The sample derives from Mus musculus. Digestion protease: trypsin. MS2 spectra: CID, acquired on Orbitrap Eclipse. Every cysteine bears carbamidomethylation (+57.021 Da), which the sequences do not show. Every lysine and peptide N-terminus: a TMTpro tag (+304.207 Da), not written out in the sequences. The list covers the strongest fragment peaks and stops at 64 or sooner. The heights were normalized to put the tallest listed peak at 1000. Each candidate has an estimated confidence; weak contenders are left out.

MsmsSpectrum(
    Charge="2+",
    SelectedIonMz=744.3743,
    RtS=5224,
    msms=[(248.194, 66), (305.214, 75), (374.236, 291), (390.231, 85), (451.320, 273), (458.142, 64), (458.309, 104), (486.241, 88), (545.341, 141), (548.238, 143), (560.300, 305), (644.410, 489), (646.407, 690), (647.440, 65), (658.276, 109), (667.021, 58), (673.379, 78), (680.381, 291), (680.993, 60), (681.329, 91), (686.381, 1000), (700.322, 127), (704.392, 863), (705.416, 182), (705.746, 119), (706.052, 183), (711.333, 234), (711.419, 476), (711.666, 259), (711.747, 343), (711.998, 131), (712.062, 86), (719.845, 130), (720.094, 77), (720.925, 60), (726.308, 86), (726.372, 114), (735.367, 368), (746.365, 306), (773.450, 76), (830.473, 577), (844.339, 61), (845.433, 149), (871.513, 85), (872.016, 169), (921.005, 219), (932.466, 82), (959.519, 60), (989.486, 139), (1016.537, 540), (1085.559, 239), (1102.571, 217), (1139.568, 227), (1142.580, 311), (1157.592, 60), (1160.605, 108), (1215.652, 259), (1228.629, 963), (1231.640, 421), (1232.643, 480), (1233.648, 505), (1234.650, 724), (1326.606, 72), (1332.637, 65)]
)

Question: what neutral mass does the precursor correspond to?
Applying (m/z − 1.00728) × 2 yields 1486.734 Da.

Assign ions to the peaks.
458.31: y4 | 545.34: y5 | 644.41: y6 | 773.45: y7 | 830.47: y8 | 959.52: y9 | 1016.54: y10 | 658.28: b3 | 844.34: b5 | 560.30: b3-H3PO4 | 746.37: b5-H3PO4 | 845.43: b6-H3PO4 | 932.47: b7-H3PO4 | 989.49: b8-H3PO4 | 1102.57: b9-H3PO4 | 1215.65: b10-H3PO4 | 735.37: p-H2O²⁺ | 305.21: whole tag

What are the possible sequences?
1. S[Phospho]GEGEVSGLLR, probability 0.99